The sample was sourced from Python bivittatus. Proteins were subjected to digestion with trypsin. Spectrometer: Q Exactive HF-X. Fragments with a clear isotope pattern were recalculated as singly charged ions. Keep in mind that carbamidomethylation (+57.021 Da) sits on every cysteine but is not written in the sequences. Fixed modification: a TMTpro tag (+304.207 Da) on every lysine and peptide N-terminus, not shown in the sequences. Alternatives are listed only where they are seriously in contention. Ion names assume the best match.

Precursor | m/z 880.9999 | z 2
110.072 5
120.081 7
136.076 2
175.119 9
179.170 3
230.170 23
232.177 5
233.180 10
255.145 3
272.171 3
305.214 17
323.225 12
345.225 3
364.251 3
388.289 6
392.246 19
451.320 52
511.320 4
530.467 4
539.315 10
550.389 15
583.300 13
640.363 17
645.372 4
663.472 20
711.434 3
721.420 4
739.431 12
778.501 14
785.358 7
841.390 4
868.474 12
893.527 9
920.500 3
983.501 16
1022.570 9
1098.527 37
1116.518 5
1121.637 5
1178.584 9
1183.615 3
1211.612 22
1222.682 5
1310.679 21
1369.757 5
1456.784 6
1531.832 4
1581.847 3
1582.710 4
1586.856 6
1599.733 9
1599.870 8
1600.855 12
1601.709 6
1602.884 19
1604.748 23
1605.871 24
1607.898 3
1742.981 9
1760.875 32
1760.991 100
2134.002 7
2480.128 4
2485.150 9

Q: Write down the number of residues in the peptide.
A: Residue count: 10.

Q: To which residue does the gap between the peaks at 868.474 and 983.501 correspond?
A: Gap: 115.027 | Match: aspartate (D) | Residue mass: 115.027

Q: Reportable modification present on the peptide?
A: The answer is no.

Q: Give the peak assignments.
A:
120.081 → immonium F
305.214 → tag ion
364.251 → a1
392.246 → b1
451.320 → y1
511.320 → a2
539.315 → b2
550.389 → y2
640.363 → b3
663.472 → y3
711.434 → a4
721.420 → b4-H2O
739.431 → b4
778.501 → y4
868.474 → b5
893.527 → y5
983.501 → b6
1022.570 → y6
1098.527 → b7
1121.637 → y7
1183.615 → a8
1211.612 → b8
1222.682 → y8
1310.679 → b9
1369.757 → y9
1760.991 → precursor

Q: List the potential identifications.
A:
1. SFTVEDDLVK | 0.99

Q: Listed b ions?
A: b1, b2, b3, b4, b5, b6, b7, b8 and b9.